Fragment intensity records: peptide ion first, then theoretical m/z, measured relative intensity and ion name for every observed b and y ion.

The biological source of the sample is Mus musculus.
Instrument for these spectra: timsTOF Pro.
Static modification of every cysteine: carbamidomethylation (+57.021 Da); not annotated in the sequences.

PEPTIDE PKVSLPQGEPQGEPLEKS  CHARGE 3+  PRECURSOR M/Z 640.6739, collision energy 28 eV
412.255 65 <b4>, 468.761 89 <b9^2+>, 492.753 84 <y9^2+>, 517.287 57 <b10^2+>, 525.340 100 <b5>,
573.324 76 <y5>, 622.392 85 <b6>, 750.451 40 <b7>, 754.883 25 <y14^2+>, 759.388 72 <y7>,
807.472 100 <b8>, 843.938 71 <b16^2+>, 887.447 61 <y8>, 936.515 73 <b9>, 984.500 27 <y9>

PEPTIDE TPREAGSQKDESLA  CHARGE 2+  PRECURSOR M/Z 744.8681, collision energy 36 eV
419.214 75 <y4>, 484.251 85 <b4>, 555.289 58 <b5>, 612.310 100 <b6>, 699.342 13 <b7>,
827.401 73 <b8>, 1070.522 87 <b10>

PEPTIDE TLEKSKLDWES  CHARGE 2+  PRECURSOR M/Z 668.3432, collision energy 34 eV
344.182 44 <b3>, 472.277 39 <b4>, 559.309 38 <b5>, 649.283 37 <y5>, 687.404 9 <b6>,
777.378 40 <y6>, 800.488 39 <b7>, 864.410 44 <y7>, 915.515 100 <b8>, 992.505 56 <y8>,
1101.594 35 <b9>

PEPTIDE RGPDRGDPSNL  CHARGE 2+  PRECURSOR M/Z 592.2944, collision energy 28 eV
426.210 30 <b4>, 430.230 100 <y4>, 582.311 32 <b5>, 639.332 21 <b6>, 754.359 68 <b7>,
758.379 42 <y7>, 970.459 32 <y9>, 1027.480 50 <y10>

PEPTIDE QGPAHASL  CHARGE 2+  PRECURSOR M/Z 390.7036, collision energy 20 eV
427.230 73 <y4>, 491.236 74 <b5>, 498.267 37 <y5>, 562.273 24 <b6>, 595.320 100 <y6>,
652.341 28 <y7>

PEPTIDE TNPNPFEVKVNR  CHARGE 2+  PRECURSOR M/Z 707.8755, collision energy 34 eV
388.230 56 <y3>, 427.194 100 <b4>, 615.394 35 <y5>, 744.436 78 <y6>, 988.557 36 <y8>,
1102.600 82 <y9>

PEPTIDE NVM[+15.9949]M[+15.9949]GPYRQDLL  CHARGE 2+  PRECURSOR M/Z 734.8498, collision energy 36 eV
361.154 62 <b3>, 488.271 78 <y4>, 508.189 100 <b4>, 565.211 70 <b5>, 644.373 62 <y5>,
904.489 28 <y7>, 981.428 80 <b8>

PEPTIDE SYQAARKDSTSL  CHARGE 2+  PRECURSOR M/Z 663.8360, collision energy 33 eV
320.182 37 <y3>, 379.161 100 <b3>, 407.214 79 <y4>, 450.198 29 <b4>, 521.235 49 <b5>,
522.241 92 <y5>, 650.336 87 <y6>, 677.337 62 <b6>, 805.432 34 <b7>, 806.437 41 <y7>,
877.474 88 <y8>, 920.458 69 <b8>, 948.511 82 <y9>, 1007.490 78 <b9>, 1076.569 85 <y10>

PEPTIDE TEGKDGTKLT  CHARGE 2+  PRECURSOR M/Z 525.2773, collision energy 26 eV
361.245 100 <y3>, 416.214 58 <b4>, 634.341 65 <y6>, 817.405 89 <b8>, 819.457 53 <y8>,
948.500 24 <y9>